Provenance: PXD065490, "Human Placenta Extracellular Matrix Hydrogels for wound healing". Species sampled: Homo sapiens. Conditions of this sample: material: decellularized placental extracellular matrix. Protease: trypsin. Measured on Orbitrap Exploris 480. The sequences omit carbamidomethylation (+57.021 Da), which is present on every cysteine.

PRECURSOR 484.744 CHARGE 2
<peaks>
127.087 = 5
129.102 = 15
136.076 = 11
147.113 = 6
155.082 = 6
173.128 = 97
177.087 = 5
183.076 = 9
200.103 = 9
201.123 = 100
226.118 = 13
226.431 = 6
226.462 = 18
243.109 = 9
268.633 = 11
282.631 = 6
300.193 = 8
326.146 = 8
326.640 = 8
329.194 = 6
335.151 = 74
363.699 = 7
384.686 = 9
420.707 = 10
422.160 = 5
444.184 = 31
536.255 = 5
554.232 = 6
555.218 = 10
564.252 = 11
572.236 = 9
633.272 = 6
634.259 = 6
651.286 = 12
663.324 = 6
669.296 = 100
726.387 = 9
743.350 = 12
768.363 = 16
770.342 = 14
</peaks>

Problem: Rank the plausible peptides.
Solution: SIVPQGGSHS, 0.99

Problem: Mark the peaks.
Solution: y2 at 243.109; y5 at 444.184; y7 at 669.296; y7^2+ at 335.151; y8 at 768.363; y8^2+ at 384.686; b2 at 201.123; b3 at 300.193; y6-H2O at 554.232; y6-NH3 at 555.218; y7-H2O at 651.286; y7-H2O^2+ at 326.146; y7-NH3^2+ at 326.640; a2 at 173.128; PQ internal at 226.118; PQGGSH internal at 564.252